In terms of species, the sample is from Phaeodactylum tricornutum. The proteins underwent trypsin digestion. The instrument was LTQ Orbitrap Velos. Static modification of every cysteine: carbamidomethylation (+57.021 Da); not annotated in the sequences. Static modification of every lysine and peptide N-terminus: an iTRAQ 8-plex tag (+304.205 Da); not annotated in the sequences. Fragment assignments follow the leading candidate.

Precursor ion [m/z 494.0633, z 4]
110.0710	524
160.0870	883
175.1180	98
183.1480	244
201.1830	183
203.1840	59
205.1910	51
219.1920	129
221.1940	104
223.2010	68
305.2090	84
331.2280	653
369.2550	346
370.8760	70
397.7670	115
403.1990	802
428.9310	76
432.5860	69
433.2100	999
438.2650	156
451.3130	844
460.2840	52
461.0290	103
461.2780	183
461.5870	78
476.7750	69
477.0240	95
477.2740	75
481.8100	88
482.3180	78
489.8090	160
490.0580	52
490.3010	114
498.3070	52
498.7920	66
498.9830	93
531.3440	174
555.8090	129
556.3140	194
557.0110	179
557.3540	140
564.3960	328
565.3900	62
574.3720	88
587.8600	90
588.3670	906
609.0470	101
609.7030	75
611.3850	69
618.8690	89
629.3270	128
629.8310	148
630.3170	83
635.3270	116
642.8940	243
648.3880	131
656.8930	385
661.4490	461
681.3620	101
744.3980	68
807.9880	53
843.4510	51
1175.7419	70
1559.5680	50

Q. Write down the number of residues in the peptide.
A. Number of residues: 10.

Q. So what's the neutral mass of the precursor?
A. 1972.224 Da, obtained as 4 × (m/z − 1.00728).

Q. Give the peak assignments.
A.
ion	m/z
y1 +K	451.31
y2 +I	564.40
y3 +P	661.45
y3++	331.23
y9++	618.87
b1++ +K	369.26
b2++ +G	397.77
b4++ +PA	481.81
b5++ +V	531.34
b6++ +N	588.37
b7++ +H	656.89
b7+++	438.27
prec-NH3++++	489.81
imm(H)	110.07
tag ion	305.21
prec-NH3++++ isotope	490.06

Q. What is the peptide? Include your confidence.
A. KGPAVNHPIK (0.99)

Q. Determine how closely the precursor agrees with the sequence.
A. Since the calculated m/z is 494.0660, the error works out to -5.5 ppm.